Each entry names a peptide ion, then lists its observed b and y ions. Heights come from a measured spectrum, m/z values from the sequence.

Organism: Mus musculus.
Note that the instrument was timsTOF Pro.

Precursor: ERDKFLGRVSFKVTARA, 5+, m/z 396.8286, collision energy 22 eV
401.178 25 b3
418.241 100 y4
423.727 47 b7 2+
517.309 90 y5
529.273 75 b4
551.312 40 b9 2+
594.828 70 b10 2+
596.352 45 y11 2+
645.404 36 y6
652.893 46 y12 2+
668.362 61 b11 2+
676.341 36 b5
732.410 52 b12 2+
790.475 61 y14 2+
792.473 25 y7

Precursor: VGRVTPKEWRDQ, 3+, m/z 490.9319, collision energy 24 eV
305.687 38 b6 2+
313.198 26 b3
367.167 45 y5 2+
369.735 47 b7 2+
412.267 31 b4
418.204 31 y3
434.256 42 b8 2+
479.741 30 y7 2+
513.314 98 b5
530.265 45 y8 2+
604.284 49 y4
662.860 65 b11 2+
686.360 18 y11 2+
733.326 100 y5
738.462 24 b7
861.421 20 y6
867.505 23 b8
958.474 28 y7

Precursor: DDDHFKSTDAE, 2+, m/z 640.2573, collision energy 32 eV
334.124 65 y3
346.088 76 b3
483.147 51 b4
522.204 47 y5
630.215 51 b5
650.299 100 y6
758.310 45 b6
797.368 85 y7
845.342 52 b7
934.427 74 y8
946.390 52 b8
1049.453 47 y9
1061.417 58 b9

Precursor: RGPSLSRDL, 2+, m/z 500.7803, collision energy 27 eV
311.183 39 b3
398.215 52 b4
403.230 39 y3
490.262 52 y4
511.299 50 b5
598.331 74 b6
603.346 42 y5
690.378 62 y6
787.431 100 y7
844.452 93 y8

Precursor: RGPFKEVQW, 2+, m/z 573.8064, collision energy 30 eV
333.156 27 y2
432.224 44 y3
458.251 100 b4
586.346 60 b5
689.362 12 y5
715.389 94 b6
814.457 83 b7
933.483 34 y7
942.516 54 b8
990.504 19 y8

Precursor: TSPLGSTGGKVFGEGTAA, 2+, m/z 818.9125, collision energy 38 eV
319.161 32 y4
399.224 22 b4
448.204 76 y5
456.245 100 b5
505.225 59 y6
543.277 73 b6
644.325 53 b7
652.294 26 y7
701.346 63 b8
751.362 39 y8
758.368 69 b9
879.457 53 y9
886.463 31 b10
936.479 62 y10
985.531 30 b11
993.500 65 y11
1094.548 38 y12

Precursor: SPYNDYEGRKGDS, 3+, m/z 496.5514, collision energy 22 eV
374.683 56 y7 2+
456.215 49 y8 2+
462.198 53 b4
513.728 38 y9 2+
570.749 41 y10 2+
619.316 31 y6
652.281 100 y11 2+
700.807 30 y12 2+
748.358 34 y7
911.422 31 y8
1026.449 28 y9

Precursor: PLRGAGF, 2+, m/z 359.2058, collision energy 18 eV
367.245 17 b3
424.267 21 b4
495.304 49 b5
507.267 26 y5
552.325 59 b6
620.352 100 y6

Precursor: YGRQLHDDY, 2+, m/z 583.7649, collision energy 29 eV
377.193 44 b3
412.135 66 y3
505.252 33 b4
549.194 89 y4
618.336 93 b5
662.278 56 y5
755.395 13 b6
790.337 52 y6
870.422 65 b7
985.449 100 b8

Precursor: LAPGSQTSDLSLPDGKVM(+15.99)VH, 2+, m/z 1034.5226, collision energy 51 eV
402.181 97 y3
686.365 51 y6
742.373 53 b8
857.400 42 b9
898.445 100 y8
970.484 55 b10
1011.529 51 y9
1057.516 34 b11
1098.561 33 y10

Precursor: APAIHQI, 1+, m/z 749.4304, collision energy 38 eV
353.218 65 b4
397.219 100 y3
490.277 46 b5
510.303 67 y4
581.341 29 y5
618.336 61 b6
678.393 35 y6

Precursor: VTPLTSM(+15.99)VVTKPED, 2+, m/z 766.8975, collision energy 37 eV
360.140 61 y3
411.260 99 b4
488.235 100 y4
512.308 70 b5
589.283 48 y5
688.351 63 y6
787.420 52 y7
845.444 84 b8
934.455 89 y8
944.512 42 b9
1021.487 51 y9
1045.560 29 b10

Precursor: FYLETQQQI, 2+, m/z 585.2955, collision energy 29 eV
311.139 100 b2
388.219 75 y3
424.223 47 b3
553.266 7 b4
617.325 44 y5
654.313 45 b5
782.372 7 b6
859.452 14 y7
910.430 52 b7
1038.489 48 b8

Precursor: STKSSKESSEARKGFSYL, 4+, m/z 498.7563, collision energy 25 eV
295.165 41 y2
310.174 72 b6 2+
374.695 75 b7 2+
382.197 100 y3
404.214 18 b4
461.727 83 b9 2+
471.264 98 y8 2+
491.246 67 b5
561.767 90 b11 2+
619.341 60 b6
622.817 86 y11 2+
687.338 36 y12 2+
732.376 86 b14 2+
748.384 28 b7
805.910 58 b15 2+
838.418 41 y15 2+
849.426 67 b16 2+
941.520 66 y8